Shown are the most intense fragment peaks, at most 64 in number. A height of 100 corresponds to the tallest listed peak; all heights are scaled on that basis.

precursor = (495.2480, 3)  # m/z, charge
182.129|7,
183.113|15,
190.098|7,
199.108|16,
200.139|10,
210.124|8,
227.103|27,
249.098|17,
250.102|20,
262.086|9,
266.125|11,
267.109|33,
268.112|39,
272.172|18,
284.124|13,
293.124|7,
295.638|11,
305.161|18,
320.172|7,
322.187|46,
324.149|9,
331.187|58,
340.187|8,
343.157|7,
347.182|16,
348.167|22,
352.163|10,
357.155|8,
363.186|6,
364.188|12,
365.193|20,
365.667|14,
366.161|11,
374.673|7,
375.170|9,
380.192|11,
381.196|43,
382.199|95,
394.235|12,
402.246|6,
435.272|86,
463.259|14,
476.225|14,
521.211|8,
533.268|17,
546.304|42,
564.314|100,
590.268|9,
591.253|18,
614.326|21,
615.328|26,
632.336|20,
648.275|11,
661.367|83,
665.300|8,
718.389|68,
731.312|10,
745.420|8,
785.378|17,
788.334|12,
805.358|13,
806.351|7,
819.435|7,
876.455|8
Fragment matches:
322.19,y2
435.27,y3
564.31,y4
661.37,y5
331.19,y5^2+
718.39,y6
819.44,y7
876.46,y8
365.19,b3
665.30,b6
305.16,y2-17
546.30,y4-18
210.12,b2-18
347.18,b3-18
348.17,b3-17
476.23,b4-17
590.27,b5-18
591.25,b5-17
295.64,b5-18^2+
648.28,b6-17
324.15,b6-18^2+
374.67,b7-18^2+
805.36,b8-18
806.35,b8-17
200.14,a2
199.11,internal PE-28
227.10,internal PE
266.13,internal HQ
284.12,internal GPE
340.19,internal PEI
Best match: QVHQDGTGPEIFR
ID confidence: very high, 99%
Runners-up: none
Formula: C64H98N20O21 | Calculated mass: 1482.7215 Da | Precursor error: +0.4 ppm | Explained intensity: 57% | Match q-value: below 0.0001 | From protein: Cysteine synthase/cystathionine beta-synthase family protein (CT1921, Q8KB68)

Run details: Sampled organism(s): Chlorobaculum tepidum TLS. The sample: material: whole cell lysate; time: 40 hours post incubation. Enzyme used for proteolysis: trypsin. Peptides were fragmented with HCD.